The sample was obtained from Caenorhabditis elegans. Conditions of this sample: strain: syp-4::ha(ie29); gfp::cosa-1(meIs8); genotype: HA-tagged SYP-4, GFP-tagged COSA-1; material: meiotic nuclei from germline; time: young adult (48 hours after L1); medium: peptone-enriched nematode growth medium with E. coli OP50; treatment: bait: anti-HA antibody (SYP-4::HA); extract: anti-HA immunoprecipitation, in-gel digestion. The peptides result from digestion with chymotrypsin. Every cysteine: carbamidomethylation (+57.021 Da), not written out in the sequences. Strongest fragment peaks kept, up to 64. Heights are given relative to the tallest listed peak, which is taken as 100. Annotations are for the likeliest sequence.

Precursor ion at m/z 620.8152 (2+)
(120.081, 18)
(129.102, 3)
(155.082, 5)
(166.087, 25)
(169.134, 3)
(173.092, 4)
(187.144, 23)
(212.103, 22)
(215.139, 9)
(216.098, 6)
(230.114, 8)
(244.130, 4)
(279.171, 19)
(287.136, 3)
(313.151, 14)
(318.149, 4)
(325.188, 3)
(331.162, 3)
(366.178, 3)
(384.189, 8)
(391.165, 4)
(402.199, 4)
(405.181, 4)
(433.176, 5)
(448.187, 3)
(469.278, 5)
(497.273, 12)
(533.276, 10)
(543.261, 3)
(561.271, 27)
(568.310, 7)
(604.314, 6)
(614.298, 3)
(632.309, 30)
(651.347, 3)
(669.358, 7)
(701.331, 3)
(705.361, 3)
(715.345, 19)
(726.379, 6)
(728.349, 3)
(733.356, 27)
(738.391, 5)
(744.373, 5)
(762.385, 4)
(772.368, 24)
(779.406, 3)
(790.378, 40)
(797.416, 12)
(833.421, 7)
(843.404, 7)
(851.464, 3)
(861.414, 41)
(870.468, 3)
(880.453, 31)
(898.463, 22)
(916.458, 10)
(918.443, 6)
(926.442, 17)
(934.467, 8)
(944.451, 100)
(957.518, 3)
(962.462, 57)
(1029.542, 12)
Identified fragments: Imm-F (120.081), internal AT-H2O (155.082), y1 (166.087), internal AT (173.092), internal TI-CO (187.144), internal ATG-H2O (212.103), internal TI (215.139), internal ATG (230.114), b2 (244.130), y2 (279.171), internal M[Oxidation]GI (318.149), internal TGAT (331.162), b4-CH4SO (384.189), b3 (391.165), internal DM[Oxidation]GI (433.176), b4 (448.187), b5-CH4SO (497.273), a5 (533.276), b5-H2O (543.261), b5 (561.271), b6-CH4SO (568.310), a6 (604.314), b6-H2O (614.298), b6 (632.309), b7-CH4SO (669.358), a7 (705.361), b7-H2O (715.345), b8-CH4SO (726.379), b7 (733.356), a8 (762.385), b8-H2O (772.368), b8 (790.378), b9-CH4SO (797.416), a9 (833.421), b9-H2O (843.404), b9 (861.414), b10-CH4SO (898.463), a10 (934.467), b10-H2O (944.451), b10 (962.462)
Ranking:
1. KDM[Oxidation]GIATGATIF (0.99)
Bond coverage: 10 of 11